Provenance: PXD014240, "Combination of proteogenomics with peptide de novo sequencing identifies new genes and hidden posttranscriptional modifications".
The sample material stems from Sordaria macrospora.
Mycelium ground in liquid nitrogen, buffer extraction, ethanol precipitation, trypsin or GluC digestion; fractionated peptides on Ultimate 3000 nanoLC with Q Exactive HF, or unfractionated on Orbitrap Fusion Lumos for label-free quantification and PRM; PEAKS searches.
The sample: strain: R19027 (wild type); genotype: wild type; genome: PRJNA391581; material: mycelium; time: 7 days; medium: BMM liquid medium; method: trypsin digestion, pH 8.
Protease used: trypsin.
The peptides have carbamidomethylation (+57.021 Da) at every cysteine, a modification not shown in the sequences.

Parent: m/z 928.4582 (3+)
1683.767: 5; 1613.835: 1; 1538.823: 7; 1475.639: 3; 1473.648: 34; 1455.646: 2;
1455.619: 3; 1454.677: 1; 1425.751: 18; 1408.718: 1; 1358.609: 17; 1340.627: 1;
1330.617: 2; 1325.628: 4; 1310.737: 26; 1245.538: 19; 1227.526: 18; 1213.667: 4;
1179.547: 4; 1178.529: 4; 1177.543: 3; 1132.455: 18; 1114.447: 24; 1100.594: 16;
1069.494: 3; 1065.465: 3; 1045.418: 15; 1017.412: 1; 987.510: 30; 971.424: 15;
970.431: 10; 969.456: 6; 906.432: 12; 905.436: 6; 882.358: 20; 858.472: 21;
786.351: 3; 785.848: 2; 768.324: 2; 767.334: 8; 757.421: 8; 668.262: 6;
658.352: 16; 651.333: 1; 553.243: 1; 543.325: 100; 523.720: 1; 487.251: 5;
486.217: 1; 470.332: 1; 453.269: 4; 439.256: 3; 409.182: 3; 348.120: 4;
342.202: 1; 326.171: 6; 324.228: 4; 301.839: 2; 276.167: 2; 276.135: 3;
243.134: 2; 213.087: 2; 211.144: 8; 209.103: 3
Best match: HAAEGSDVDYSLIDPLLETVDPGLTR, strong, 90%
PTMs: none
Chemical formula: C121H191N31O44
Intensity explained: 76%
Bond coverage: 18 of 25
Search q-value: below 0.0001
Species: Sordaria macrospora
Order not shown by the fragments: H1-A2, A3-E4, G5-D7, P22-L24, T25-R26
What each peak is:
276.167  y2
543.325  y5
658.352  y6
757.421  y7
858.472  y8
987.510  y9
1100.594  y10
1213.667  y11
1310.737  y12
1425.751  y13
209.103  b2
409.182  b4
668.262  b7
767.334  b8
882.358  b9
1045.418  b10
1132.455  b11
1245.538  b12
1473.648  b14
785.848  b15 2+
1114.447  b11-H2O
1227.526  b12-H2O
1455.646  b14-H2O
211.144  internal PL
213.087  internal DP
243.134  internal LE
324.228  internal PLL
326.171  internal IDP
342.202  internal LID
439.256  internal LIDP
453.269  internal PLLE